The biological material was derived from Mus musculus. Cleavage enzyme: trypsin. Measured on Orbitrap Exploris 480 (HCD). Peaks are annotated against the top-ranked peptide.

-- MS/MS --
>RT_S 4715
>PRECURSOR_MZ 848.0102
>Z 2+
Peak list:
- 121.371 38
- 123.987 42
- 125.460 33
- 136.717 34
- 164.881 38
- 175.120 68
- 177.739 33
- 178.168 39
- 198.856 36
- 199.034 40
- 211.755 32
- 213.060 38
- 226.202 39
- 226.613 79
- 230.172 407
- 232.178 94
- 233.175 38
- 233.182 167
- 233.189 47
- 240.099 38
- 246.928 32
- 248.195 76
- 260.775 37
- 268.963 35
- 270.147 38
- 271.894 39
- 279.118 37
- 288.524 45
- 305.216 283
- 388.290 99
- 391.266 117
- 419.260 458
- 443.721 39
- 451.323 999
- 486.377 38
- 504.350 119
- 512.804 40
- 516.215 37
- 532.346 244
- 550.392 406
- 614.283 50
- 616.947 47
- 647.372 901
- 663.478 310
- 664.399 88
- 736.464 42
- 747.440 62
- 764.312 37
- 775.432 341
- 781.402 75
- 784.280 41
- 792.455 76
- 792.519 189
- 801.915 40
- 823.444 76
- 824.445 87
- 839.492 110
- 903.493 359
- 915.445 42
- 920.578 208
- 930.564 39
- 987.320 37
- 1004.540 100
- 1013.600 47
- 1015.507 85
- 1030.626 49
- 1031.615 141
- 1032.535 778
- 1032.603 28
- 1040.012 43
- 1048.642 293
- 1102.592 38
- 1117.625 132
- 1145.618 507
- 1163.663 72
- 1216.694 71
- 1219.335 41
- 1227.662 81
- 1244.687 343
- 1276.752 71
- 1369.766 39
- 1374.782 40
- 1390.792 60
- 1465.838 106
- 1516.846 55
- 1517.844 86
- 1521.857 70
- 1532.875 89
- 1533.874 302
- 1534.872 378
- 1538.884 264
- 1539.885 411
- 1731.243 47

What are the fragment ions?
- y1 +K[TMTpro], 451.323
- y2 +V, 550.392
- y3 +L, 663.478
- y4 +E, 792.519
- y5 +Q, 920.578
- y6 +Q, 1048.642
- y7 +D, 1163.663
- y8 +L, 1276.752
- b1 +[TMTpro]-N, 419.260
- b2 +L, 532.346
- b3 +D, 647.372
- b4 +Q, 775.432
- b5 +Q, 903.493
- b6 +E, 1032.535
- b7 +L, 1145.618
- b8 +V, 1244.687
- y6-H2O, 1030.626
- y6-NH3, 1031.615
- b6-NH3, 1015.507
- b8-NH3, 1227.662
- a1, 391.266
- a2, 504.350
- a4, 747.440
- a6, 1004.540
- a7, 1117.625
- a8, 1216.694
- precursor-NH3^2, 839.492
- cleaved tag, 305.216

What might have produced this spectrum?
[TMTpro]-NLDQQELVK[TMTpro]
Confidence in the match: secure
Not ruled out: n/a

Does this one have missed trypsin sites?
The peptide contains none.

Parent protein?
E3 ubiquitin-protein ligase RNF166 (Rnf166, Q3U9F6), residues 159 to 167.

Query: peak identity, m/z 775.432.
m/z 775.432 is labelled b4, which refers to the first 4 residues (NLDQ), charge 1+.